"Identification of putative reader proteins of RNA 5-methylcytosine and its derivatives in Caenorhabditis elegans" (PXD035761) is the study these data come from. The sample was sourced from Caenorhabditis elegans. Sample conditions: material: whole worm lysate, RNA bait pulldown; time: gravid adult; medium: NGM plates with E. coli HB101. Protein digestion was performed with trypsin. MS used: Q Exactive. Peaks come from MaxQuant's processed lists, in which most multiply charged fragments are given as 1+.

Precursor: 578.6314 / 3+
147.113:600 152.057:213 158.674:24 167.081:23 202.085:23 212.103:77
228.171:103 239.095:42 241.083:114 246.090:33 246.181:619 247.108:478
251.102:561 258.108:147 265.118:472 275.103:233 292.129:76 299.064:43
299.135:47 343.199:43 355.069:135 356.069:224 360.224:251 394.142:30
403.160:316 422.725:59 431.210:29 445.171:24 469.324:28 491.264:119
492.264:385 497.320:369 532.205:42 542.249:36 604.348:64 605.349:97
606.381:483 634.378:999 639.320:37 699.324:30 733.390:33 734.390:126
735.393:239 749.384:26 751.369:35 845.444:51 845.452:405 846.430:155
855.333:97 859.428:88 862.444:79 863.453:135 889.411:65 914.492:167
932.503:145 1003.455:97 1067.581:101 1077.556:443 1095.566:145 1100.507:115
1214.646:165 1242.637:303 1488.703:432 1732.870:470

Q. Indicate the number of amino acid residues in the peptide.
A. Length: 14 residues.

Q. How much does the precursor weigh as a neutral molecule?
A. Computed: 1732.872 Da. Method: (m/z − 1.00728) × 3.

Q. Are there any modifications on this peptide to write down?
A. No, nothing to report.

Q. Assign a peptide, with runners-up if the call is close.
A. {"RLVQHPNSYFMDVK": "high"}

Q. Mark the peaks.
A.
147.11 → y1
228.17 → y2-H2O
246.18 → y2
299.14 → int(PNS)
343.20 → y3-H2O
394.14 → int(FMD)
469.32 → a4
497.32 → b4
542.25 → y9-NH3^2
606.38 → a5
634.38 → b5
639.32 → y5
889.41 → y7
914.49 → b8-H2O
932.50 → b8
1003.46 → y8
1077.56 → b9-H2O
1095.57 → b9
1100.51 → y9
1214.65 → a10
1242.64 → b10
1488.70 → b12

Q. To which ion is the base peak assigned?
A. Peak m/z 634.378 -> b5: the first 5 residues (RLVQH), charge 1+.

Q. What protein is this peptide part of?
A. Small ribosomal subunit protein eS27 (rps-27, Q9TXP0), residues 23 to 36.

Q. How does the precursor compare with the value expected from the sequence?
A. The error is +0.3 ppm, given a calculated m/z of 578.6312.